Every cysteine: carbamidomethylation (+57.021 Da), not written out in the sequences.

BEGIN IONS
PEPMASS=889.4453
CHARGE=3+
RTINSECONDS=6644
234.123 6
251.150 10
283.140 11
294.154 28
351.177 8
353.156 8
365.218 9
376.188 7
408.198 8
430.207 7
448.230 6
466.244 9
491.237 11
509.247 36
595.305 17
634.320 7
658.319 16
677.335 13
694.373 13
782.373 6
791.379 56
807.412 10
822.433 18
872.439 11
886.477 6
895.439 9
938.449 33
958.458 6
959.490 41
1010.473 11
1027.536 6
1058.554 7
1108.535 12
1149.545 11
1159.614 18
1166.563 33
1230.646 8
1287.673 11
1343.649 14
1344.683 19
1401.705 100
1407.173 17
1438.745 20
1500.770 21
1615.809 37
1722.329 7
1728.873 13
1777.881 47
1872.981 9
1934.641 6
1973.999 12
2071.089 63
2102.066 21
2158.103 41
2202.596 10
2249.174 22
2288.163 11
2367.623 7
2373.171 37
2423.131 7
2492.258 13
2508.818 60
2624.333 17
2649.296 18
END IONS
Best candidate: (+43.01)-LHGGTPANFLDVGGGATVHQVTEAFK [0.90]
Theoretical neutral mass: 2665.3249 Da
Precursor error: -4.0 ppm
Share of listed intensity explained: 59%
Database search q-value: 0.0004
Measured neutral mass: 2665.314 Da
Fragment annotation: 283.140: int PAN | 294.154: b2 | 351.177: b3 | 353.156: int HGGT | 365.218: y3 | 376.188: int FLD | 408.198: b4 | 430.207: int PANF | 491.237: b5-H2O | 509.247: b5 | 595.305: y5 | 658.319: int PANFLD | 677.335: b7 | 694.373: y6 | 791.379: b8 | 822.433: y7 | 938.449: b9 | 959.490: y8 | 1058.554: y9 | 1149.545: b11-NH3 | 1159.614: y10 | 1166.563: b11 | 1230.646: y11 | 1287.673: y12 | 1344.683: y13 | 1401.705: y14 | 1500.770: y15 | 1615.809: y16 | 1728.873: y17 | 2158.103: y21 | 2373.171: b24 | 2492.258: y25-H2O

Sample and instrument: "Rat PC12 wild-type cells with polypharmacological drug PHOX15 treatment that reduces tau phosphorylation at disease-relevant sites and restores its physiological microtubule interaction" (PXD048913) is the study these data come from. The material is from Rattus norvegicus. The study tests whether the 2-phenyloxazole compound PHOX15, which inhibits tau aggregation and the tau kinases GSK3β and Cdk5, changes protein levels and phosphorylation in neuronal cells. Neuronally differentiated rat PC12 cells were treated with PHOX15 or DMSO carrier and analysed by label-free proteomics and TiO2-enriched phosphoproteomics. The proteins underwent trypsin digestion. Instrument used: Q Exactive.